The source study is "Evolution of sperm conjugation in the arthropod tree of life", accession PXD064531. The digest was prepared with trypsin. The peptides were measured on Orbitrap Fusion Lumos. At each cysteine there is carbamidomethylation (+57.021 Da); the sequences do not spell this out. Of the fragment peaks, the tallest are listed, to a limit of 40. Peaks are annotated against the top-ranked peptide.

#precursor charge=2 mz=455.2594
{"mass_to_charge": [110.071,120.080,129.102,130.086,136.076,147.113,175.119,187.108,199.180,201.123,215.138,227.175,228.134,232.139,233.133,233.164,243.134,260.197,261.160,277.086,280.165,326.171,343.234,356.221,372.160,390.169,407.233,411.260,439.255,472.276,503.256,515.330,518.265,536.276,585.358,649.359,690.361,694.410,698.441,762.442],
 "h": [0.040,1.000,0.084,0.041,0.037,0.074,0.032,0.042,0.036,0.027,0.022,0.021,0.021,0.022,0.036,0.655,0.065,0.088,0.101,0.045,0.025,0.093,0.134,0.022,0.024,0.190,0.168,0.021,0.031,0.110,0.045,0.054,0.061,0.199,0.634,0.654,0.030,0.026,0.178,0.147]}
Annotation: 120.08 = immonium F, 129.10 = y1-H2O, 130.09 = y1-NH3, 147.11 = y1, 199.18 = int. LL-CO, 215.14 = int. LE-CO, 227.18 = int. LL, 233.16 = a2, 243.13 = int. LE, 260.20 = y2, 261.16 = b2, 277.09 = int. EM[Oxidation], 343.23 = y3-CH4SO, 356.22 = int. LLE, 372.16 = int. LEM[Oxidation]-H2O, 390.17 = int. LEM[Oxidation], 407.23 = y3, 472.28 = y4-CH4SO, 503.26 = int. LLEM[Oxidation], 518.27 = y4-H2O, 536.28 = y4, 585.36 = y5-CH4SO, 649.36 = y5, 698.44 = y6-CH4SO, 762.44 = y6
Ranked matches:
  FLLEM[Oxidation]LK 0.99
Elemental formula: C43H72N8O11S
Calculated mass: 908.5041 Da
Precursor mass error: +0.1 ppm
Share of listed intensity explained: 90%
Measured neutral mass: 908.504 Da